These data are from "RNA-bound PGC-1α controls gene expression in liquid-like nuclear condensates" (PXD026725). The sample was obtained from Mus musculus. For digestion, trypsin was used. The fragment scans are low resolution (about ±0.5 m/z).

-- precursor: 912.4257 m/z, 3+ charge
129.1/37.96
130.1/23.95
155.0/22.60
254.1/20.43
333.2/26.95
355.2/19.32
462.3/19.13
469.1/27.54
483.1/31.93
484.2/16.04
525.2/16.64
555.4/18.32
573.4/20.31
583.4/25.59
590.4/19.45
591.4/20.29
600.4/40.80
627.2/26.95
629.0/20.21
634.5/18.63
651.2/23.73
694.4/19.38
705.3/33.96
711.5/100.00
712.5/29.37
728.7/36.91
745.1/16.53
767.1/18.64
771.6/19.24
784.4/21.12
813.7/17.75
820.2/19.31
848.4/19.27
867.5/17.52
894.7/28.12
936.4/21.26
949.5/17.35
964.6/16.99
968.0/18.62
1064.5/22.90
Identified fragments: y1-H2O or a1 129.1 | y3 333.2 | y4 462.3 | b9²⁺ 483.1 | a5 555.4 | b5 583.4 | y5 590.4 | b6-NH3 694.4 | y6 705.3 | b6 711.5 | b6 isotope 712.5 | b14²⁺ 728.7 | y7 820.2 | y8 949.5 | b9 or y18²⁺ 964.6 | y9 1064.5
Ranked matches:
  RKNLAKPGVTSTSDSEDEDDQEGEK - 0.99
Modified residues: none
Molecular formula: C109H179N33O49
Calculated monoisotopic mass: 2734.2529 Da
Backbone bonds with an ion: 11 of 24
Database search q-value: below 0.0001
Precursor neutral mass: 2734.255 Da